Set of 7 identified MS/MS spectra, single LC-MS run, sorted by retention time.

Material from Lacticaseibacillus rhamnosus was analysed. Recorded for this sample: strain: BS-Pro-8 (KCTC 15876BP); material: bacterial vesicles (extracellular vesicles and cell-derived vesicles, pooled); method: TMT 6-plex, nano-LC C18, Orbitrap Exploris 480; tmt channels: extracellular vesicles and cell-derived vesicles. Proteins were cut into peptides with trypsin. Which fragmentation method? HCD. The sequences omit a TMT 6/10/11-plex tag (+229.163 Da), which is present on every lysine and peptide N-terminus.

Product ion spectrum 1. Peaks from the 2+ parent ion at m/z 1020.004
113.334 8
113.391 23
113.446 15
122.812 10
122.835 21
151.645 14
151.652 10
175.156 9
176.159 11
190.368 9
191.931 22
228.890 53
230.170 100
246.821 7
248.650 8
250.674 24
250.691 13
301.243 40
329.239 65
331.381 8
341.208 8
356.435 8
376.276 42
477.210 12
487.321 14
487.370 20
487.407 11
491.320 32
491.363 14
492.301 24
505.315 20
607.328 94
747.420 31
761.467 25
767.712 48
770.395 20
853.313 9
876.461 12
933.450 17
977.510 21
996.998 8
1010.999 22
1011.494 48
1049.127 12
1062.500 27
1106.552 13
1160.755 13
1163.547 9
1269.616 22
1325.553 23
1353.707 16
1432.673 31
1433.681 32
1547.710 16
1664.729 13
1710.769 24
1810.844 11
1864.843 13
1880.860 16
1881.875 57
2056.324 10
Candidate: VYDYYETENQEK - 99%
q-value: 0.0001
Neutral mass: 2037.993 Da
Order not fixed by the main ion series: N9-Q10
Peaks accounted for:
ion	m/z
tag ion	230.170
b3	607.328
b1	329.239
p-NH3++	1011.494
y1	376.276
a1	301.243
y9 iso1	1433.681
y4	747.420
y9	1432.673
b6	1062.500
y11	1710.769
b2	492.301
y8	1269.616
p-H2O++	1010.999
y6	977.510
y2	505.315
b4	770.395
b5	933.450
y10	1547.710
y7	1106.552
y5	876.461
b7	1163.547

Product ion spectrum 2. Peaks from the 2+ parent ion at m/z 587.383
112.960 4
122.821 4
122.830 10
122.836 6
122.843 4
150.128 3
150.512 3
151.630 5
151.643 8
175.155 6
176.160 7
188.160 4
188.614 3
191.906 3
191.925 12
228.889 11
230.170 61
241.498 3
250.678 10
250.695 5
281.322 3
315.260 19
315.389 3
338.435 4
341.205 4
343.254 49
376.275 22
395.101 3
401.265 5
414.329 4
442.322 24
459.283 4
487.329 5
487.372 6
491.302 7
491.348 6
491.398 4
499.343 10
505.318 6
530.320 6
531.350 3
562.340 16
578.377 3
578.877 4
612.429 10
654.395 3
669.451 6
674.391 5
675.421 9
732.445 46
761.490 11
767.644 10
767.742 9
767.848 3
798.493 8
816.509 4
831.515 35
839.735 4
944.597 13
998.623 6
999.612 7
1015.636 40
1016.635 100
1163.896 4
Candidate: LVGLGEK - 99%
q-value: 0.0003
Neutral mass: 1172.751 Da
Order not fixed by the main ion series: none
Peaks accounted for:
ion	m/z
tag ion	230.170
b1	343.254
y5	732.445
y6	831.515
b2	442.322
y1	376.275
a1	315.260
y3	562.340
b4	612.429
b3	499.343
y4	675.421
b6	798.493
b5	669.451
y2	505.318
p-H2O++ iso1	578.877
a2	414.329
p-H2O++	578.377

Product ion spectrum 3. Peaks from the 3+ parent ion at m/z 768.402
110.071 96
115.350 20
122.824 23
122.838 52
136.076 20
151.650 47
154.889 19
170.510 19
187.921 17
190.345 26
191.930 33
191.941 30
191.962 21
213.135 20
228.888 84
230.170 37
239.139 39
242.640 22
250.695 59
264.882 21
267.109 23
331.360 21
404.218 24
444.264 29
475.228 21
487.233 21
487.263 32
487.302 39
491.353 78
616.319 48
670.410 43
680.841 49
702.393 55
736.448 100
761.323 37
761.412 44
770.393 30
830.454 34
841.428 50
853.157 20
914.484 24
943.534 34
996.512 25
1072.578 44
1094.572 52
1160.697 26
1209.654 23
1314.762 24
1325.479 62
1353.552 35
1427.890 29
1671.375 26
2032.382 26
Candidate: VDYYAPGVHEIQPLPGYR - 90%
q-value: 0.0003
Neutral mass: 2302.184 Da
Order not fixed by the main ion series: V1-D2, P6-V8, P13-R18
Peaks accounted for:
ion	m/z
immonium H	110.071
y6	702.393
b8	1094.572
b5	841.428
b10++	680.841
b9++	616.319
y9	1072.578
tag ion	230.170
y7	830.454
y8	943.534
b4	770.393
b2	444.264
y4-NH3	475.228
immonium Y	136.076

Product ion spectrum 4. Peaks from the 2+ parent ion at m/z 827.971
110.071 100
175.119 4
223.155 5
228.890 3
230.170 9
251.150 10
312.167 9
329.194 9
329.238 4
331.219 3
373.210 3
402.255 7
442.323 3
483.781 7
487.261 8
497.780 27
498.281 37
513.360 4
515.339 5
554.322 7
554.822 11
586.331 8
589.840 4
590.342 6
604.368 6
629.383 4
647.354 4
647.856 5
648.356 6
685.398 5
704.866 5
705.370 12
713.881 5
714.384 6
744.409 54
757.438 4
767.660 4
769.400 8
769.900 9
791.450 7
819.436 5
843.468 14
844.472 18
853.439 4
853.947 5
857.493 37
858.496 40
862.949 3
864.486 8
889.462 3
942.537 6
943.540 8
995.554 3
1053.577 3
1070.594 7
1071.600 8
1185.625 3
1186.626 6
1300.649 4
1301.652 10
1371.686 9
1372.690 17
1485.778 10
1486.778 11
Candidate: VIAYDPYPMK - 90%
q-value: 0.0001
Neutral mass: 1653.927 Da
Order not fixed by the main ion series: Y4-D5, P6-Y7, P8-K10
Peaks accounted for:
ion	m/z
tag ion	230.170
y5	864.486
b5	791.450
y3	604.368
b3	513.360
b1	329.238
b2	442.323
Apparently also in the isolation window: TAINDLHLADDQVSAVVGTPGR (3+), giving y1 175.119, y3 329.194, b2 402.255, y5 487.261, b3 515.339, y6 586.331, b4 629.383, y7 685.398, b5 744.409, y9 843.468, b6 857.493, y10 942.537, y11 1070.594, y12 1185.625, y13 1300.649, y14 1371.686

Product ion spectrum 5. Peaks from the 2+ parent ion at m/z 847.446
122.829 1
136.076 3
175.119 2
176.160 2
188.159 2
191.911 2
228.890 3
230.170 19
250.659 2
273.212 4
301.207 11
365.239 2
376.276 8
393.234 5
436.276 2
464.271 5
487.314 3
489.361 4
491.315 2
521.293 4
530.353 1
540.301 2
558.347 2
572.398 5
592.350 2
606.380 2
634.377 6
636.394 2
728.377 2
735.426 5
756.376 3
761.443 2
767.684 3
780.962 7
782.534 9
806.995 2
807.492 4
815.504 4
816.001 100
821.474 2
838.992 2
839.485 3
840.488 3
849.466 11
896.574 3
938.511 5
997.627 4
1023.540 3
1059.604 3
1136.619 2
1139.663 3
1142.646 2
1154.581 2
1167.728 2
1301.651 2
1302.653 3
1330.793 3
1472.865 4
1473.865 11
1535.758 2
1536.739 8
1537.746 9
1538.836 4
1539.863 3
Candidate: YFSEPIGIYYGR - 90%
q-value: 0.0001
Neutral mass: 1692.877 Da
Order not fixed by the main ion series: S3-E4, P5-I6, Y9-G11
Peaks accounted for:
ion	m/z
tag ion	230.170
y8	938.511
b1	393.234
y11 iso1	1302.653
b4	756.376
immonium Y	136.076
b7	1023.540
y11	1301.651
y6	728.377
a1	365.239
b2	540.301
y1	175.119
y10	1154.581
b8	1136.619
Apparently also in the isolation window: AYGLTNPLM(+15.99)LK (2+), giving y1 376.276, b2 464.271, y2 489.361, b3 521.293, b4 634.377, y3 636.394, b5 735.426, b6 849.466, b8 1059.604

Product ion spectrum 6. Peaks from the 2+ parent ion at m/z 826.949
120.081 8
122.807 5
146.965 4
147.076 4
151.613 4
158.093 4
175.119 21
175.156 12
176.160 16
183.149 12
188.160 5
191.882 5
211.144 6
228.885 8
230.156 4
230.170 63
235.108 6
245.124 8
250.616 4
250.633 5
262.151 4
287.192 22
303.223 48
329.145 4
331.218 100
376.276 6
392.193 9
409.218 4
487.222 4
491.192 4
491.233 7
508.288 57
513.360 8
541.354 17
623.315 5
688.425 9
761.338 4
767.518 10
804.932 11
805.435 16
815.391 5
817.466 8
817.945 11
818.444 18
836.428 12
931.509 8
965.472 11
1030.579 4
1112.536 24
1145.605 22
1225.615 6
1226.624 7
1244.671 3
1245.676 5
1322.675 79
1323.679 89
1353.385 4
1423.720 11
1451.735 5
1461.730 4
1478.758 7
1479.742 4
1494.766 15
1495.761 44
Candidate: TPIFENVDVFSR - 99%
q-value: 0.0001
Neutral mass: 1651.883 Da
Order not fixed by the main ion series: none
Peaks accounted for:
ion	m/z
b1	331.218
y11 iso1	1323.679
y11	1322.675
tag ion	230.170
y4	508.288
a1	303.223
y9	1112.536
b8	1145.605
y1	175.119
p-H2O++ iso1	818.444
b3	541.354
y7	836.428
PI-CO internal	183.149
p-H2O++	817.945
y8	965.472
y3-NH3	392.193
b4	688.425
immonium F	120.081
y2-NH3	245.124
b6	931.509
b5	817.466
a3	513.360
y10 iso1	1226.624
PI internal	211.144
FS internal	235.108
y10	1225.615
y5	623.315
b9 iso1	1245.676
y1-NH3	158.093
y2	262.151
y3	409.218
b7	1030.579
NVD internal	329.145
b9	1244.671

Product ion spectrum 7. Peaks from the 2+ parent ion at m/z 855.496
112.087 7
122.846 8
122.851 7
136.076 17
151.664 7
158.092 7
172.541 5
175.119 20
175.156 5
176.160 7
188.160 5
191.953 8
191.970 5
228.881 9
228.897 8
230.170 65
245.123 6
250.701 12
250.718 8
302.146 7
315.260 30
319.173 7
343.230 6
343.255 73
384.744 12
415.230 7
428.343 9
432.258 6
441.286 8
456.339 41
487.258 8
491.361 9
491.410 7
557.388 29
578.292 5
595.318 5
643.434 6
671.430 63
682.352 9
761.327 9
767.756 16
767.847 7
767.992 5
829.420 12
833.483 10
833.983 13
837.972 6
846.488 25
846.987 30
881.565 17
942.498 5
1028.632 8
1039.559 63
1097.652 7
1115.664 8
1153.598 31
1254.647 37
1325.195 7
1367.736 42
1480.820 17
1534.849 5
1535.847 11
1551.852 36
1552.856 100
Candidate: LLTNPLFSYIGSR - 99%
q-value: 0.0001
Neutral mass: 1708.977 Da
Order not fixed by the main ion series: G11-S12
Peaks accounted for:
ion	m/z
b1	343.255
tag ion	230.170
y9	1039.559
b4	671.430
y12	1367.736
b2	456.339
y11	1254.647
y10	1153.598
p-NH3++	846.987
a1	315.260
b3	557.388
p-H2O++	846.488
y1	175.119
immonium Y	136.076
b6	881.565
y7	829.420
y6	682.352
a2	428.343
b7	1028.632
b8	1115.664
y3-NH3	302.146
b8-H2O	1097.652
immonium R-NH3	112.087
y3	319.173
y1-NH3	158.092
y4-NH3	415.230
a4	643.434
y2-NH3	245.123
y4	432.258
y5-NH3	578.292
y8	942.498
y5	595.318